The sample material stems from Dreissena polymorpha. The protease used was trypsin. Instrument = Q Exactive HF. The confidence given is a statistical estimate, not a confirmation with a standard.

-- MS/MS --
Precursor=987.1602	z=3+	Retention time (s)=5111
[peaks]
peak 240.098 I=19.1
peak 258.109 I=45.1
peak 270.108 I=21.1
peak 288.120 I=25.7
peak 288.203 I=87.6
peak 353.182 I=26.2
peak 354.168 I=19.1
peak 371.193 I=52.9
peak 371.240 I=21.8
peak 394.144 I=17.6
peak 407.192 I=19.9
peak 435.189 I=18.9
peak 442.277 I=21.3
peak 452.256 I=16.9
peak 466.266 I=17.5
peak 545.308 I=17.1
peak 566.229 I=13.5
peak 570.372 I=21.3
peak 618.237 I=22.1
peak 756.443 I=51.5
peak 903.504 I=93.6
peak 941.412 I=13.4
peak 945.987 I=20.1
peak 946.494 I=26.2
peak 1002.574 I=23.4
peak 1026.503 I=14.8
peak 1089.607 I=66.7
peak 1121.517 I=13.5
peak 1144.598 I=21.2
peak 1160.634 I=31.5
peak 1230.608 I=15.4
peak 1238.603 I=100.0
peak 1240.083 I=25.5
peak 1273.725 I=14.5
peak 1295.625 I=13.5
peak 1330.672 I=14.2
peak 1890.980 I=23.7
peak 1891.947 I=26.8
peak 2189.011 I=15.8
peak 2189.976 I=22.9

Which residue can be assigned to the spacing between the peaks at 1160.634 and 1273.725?
The gap equals 113.091 and corresponds to leucine or isoleucine (L/I), which has a residue mass of 113.084.

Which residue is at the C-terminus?
Residue: arginine (R).

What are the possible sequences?
ATDFMFDLKPEEFDLASVFGEKAPVR
Reliability: 99%

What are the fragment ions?
270.108 (b3-H2O); 288.120 (b3); 371.240 (y3); 394.144 (int. DFM); 407.192 (a4); 435.189 (b4); 442.277 (y4); 452.256 (y8++); 545.308 (y10++); 566.229 (b5); 570.372 (y5); 618.237 (int. PEEFD); 756.443 (y7); 903.504 (y8); 941.412 (b8); 945.987 (y17++); 946.494 (y17++ isotope); 1002.574 (y9); 1089.607 (y10); 1160.634 (y11); 1273.725 (y12); 1890.980 (y17)

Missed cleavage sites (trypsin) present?
No cut occurred after K22, so the count is 1.

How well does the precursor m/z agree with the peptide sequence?
Against the calculated m/z of 987.1564, the error is +3.9 ppm.

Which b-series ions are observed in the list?
b3, b4, b5 and b8.

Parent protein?
EF-hand domain-containing protein (DPMN_034142, A0A9D4M6Z6), residues 337 to 362.